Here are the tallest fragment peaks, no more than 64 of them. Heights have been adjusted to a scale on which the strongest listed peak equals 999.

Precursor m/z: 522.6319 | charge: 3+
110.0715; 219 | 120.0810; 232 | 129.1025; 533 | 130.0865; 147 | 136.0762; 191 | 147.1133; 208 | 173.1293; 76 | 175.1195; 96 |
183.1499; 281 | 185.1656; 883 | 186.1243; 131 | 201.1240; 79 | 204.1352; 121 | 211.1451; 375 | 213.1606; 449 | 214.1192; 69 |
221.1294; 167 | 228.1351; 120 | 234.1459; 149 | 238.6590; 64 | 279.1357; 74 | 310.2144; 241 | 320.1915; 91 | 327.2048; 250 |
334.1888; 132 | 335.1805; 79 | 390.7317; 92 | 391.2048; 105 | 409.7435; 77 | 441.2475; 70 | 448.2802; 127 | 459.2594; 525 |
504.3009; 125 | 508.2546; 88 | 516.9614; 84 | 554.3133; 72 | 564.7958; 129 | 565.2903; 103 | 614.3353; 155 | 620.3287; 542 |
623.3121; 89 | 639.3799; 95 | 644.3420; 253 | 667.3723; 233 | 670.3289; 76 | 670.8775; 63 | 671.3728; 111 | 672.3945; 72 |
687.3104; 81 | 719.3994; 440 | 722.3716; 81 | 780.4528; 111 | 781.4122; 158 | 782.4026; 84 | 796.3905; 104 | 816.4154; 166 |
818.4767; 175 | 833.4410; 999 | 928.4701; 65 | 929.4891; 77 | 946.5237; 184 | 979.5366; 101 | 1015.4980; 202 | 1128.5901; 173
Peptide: KPLVISFHGQPGTGK
Certainty: almost certain
Mods: none
Molecular formula: C72H116N20O19
Precursor error: +0.8 ppm
Share of listed intensity explained: 41%
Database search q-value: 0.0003
Residues whose order the peaks leave open: G9-Q10, P11-T13
Fragment matches: 129.10 y1-H2O, 459.26 y5, 719.40 y14^2, 211.15 b4-NH3^2, 644.34 y7, 310.21 internal PLV, 120.08 immonium F, 110.07 immonium H, 147.11 y1, 1015.50 y10, 1128.59 y11, 221.13 y5-H2O^2, 781.41 y8, 614.34 y12^2, 130.09 y1-NH3, 186.12 y2-H2O, 564.80 y11^2, 204.14 y2, 391.20 y8^2, 508.25 y10^2, 516.96 parent-NH3^3, 554.31 b10^2, 441.25 y5-H2O, 928.47 y9, 670.88 y13^2

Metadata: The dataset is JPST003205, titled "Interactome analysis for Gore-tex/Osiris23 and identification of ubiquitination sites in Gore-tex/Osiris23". Organism(s): Drosophila melanogaster. Sample details: strain: Schneider 2 (S2) cells; material: cultured cells; medium: Sf-900II serum-free medium. Digestion: trypsin.